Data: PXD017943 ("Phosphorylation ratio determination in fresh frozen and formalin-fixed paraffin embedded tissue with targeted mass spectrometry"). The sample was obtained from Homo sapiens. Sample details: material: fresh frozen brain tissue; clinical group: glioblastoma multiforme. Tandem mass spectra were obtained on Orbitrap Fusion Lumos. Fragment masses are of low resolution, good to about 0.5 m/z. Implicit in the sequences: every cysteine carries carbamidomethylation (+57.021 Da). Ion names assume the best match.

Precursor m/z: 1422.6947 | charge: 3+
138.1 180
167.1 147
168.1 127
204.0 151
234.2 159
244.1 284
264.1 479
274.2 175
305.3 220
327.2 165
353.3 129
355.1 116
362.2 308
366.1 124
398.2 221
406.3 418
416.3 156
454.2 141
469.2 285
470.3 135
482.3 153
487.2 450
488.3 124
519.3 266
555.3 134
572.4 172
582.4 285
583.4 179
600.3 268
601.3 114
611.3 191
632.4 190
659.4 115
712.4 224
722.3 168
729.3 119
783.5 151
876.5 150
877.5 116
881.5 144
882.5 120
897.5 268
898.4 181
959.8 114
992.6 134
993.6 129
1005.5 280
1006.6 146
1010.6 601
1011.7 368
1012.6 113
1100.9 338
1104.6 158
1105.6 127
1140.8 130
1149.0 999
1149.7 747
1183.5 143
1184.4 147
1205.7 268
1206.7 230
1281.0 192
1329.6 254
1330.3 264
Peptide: unknown
Neutral mass: 4265.062 Da